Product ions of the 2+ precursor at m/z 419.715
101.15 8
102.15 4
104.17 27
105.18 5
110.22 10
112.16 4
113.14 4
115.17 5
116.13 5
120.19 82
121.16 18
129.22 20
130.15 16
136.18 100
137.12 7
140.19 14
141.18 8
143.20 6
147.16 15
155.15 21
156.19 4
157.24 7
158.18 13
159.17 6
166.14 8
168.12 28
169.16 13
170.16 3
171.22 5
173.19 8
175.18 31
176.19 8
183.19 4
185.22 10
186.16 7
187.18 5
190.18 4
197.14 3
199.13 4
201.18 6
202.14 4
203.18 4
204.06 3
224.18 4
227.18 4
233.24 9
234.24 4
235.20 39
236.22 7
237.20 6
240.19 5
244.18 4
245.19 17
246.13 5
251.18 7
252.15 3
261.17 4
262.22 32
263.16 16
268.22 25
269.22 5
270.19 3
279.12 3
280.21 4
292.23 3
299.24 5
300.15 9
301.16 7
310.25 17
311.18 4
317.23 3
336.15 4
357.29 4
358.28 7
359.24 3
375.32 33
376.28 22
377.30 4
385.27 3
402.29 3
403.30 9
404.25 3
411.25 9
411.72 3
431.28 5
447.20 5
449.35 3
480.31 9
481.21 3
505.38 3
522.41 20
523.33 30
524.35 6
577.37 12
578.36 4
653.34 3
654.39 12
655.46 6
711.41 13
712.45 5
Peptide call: QGMFLSR
Assignment confidence: very strong
Formula: C36H59N11O10S
Share of listed intensity explained: 33%
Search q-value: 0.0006
Labelled peaks:
mz,ion
101.15,a1+
104.17,imm. M
120.19,imm. F
158.18,a2+ or y1-NH3+
168.12,b2-H2O+
175.18,y1+
244.18,y2-H2O+
245.19,y2-NH3+
262.22,y2+
299.24,b3-H2O+
300.15,b3-NH3+
317.23,b3+
357.29,y3-H2O+
358.28,y3-NH3+
375.32,y3+
447.20,b4-NH3+
505.38,y4-NH3+
522.41,y4+
577.37,b5+
578.36,b5+ isotope
653.34,y5+

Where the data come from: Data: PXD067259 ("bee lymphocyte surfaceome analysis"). The sample material stems from Apis mellifera. The peptides result from digestion with trypsin. Fragmentation: HCD; instrument: Orbitrap Exploris 240. Expect fragment mass errors of up to 0.5 m/z.